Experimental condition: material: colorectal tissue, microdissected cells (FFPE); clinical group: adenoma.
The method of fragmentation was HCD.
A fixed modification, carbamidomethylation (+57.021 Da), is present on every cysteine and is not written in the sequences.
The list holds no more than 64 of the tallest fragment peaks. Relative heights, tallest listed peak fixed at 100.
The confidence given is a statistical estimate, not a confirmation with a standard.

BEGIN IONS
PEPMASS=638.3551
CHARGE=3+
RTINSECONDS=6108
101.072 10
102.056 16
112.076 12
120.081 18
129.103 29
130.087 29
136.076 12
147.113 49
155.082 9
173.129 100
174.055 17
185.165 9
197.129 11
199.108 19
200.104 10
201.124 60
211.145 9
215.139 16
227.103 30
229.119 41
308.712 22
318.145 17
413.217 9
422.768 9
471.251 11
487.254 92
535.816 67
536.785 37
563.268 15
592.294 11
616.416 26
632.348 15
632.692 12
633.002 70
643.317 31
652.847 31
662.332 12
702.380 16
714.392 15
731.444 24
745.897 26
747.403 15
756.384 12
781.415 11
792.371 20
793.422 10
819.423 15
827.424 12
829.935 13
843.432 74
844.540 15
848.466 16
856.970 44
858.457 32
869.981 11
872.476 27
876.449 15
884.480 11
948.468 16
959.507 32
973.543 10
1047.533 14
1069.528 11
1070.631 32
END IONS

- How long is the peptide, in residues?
  The peptide is 17 residues long.

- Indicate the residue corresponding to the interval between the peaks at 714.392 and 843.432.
  Observed difference: 129.040. Matching residue: glutamate (E). Residue mass: 129.043.

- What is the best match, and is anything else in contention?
  1. SLGTRQAEPELDLRSIK: 0.99

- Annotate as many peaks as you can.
  imm. Q 101.072
imm. E 102.056
y1-H2O 129.103
y1-NH3 130.087
y1 147.113
a2 173.129
internal EP-CO 199.108
internal QA 200.104
b2 201.124
internal EP 227.103
internal LD 229.119
y5++ 308.712
b8-H2O++ 413.217
y7++ 422.768
y9++ 535.816
y5 616.416
parent-H2O+++ 632.348
b7 714.392
y6 731.444
b8 843.432
y15++ 856.970
b10 1069.528
y9 1070.631

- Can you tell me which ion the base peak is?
  The identity of the m/z 173.129 peak is a2: the first 2 residues (SL), charge 1+, minus CO.

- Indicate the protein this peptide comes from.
  Calpastatin (CAST, P20810), residues 297 to 313.

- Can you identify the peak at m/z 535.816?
  Peak at m/z 535.816, assigned y9++: the last 9 residues (PELDLRSIK), charge 2+.

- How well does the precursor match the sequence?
  The calculated m/z is 638.3532, so the error is +3.0 ppm.